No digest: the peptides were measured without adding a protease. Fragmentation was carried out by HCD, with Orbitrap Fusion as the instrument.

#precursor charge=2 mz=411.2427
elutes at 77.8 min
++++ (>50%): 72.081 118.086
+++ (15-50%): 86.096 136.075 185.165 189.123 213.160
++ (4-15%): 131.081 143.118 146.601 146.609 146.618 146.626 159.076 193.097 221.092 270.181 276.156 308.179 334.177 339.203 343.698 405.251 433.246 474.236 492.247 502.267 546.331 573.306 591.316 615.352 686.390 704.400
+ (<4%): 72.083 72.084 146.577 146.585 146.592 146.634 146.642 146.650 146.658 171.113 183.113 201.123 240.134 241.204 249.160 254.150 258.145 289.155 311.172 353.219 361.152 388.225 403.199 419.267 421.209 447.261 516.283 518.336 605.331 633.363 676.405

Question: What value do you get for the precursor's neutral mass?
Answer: The calculation (m/z − 1.00728) × 2 returns 820.471 Da.

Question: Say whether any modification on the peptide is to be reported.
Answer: No, none to report.

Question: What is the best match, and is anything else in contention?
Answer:
  VLGYISAV, probability 0.99

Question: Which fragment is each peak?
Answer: 72.081 immonium V, 118.086 y1, 86.096 immonium L/I, 136.075 immonium Y, 185.165 a2, 189.123 y2, 213.160 b2, 193.097 internal-GY-CO, 704.400 b7, 615.352 b6-H2O, 334.177 internal-LGY, 270.181 b3, 159.076 internal-SA, 591.316 y6-H2O, 405.251 a4, 433.246 b4, 131.081 internal-SA-CO, 221.092 internal-GY, 686.390 b7-H2O, 276.156 y3, 546.331 b5, 676.405 a7, 201.123 internal-IS, 633.363 b6, 171.113 y2-H2O, 447.261 internal-LGYI, 518.336 a5, 421.209 internal-GYIS, 258.145 y3-H2O, 183.113 internal-IS-H2O

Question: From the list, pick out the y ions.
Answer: y1, y2 and y3.

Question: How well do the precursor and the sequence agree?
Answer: The calculated value is m/z 411.2420, and the resulting error is +1.7 ppm.